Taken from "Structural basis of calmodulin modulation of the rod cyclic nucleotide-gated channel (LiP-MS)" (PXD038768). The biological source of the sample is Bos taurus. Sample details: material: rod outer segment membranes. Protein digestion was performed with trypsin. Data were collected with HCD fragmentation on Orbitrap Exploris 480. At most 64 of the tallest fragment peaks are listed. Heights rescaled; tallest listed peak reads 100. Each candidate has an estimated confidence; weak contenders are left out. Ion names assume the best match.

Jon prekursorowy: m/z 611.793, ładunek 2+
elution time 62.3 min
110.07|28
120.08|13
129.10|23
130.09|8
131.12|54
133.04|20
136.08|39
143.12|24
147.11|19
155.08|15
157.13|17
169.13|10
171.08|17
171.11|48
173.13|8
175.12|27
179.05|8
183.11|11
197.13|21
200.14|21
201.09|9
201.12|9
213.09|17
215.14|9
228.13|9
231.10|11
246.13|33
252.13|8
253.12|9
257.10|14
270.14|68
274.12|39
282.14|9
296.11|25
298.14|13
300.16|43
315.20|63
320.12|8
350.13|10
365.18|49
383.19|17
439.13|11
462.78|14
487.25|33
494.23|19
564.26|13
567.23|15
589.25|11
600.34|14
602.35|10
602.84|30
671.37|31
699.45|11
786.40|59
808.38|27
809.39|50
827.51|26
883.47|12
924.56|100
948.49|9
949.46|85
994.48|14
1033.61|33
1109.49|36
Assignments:
147.11	y1 +K
315.20	y3 +PA
487.25	y4 +D[+57.0215]
600.34	y5 +L
671.37	y6 +A
786.40	y7 +D
949.46	y8 +Y
1109.49	y9 +C[+57.0215]
274.12	b2 +IC[+57.0215]
129.10	y1-H2O
130.09	y1-NH3
200.14	y2-H2O
201.12	y2-NH3
246.13	a2
300.16	internal DAL
350.13	internal YDA
383.19	internal LD[+57.0215]P
439.13	internal C[+57.0215]YD
133.04	imm C(cam)
136.08	imm Y
Top hit: IC[+57.0215]YDALD[+57.0215]PAK
Certainty: very likely
Modifications: carbamidomethylation on C2 and carbamidomethylation on D7 | Formula: C53H83N13O18S | Matched intensity: 39% | Bonds covered: 8 of 9 | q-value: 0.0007 | Organism: Bos taurus | Observed mass: 1221.571 Da | Order not shown by the fragments: P8-A9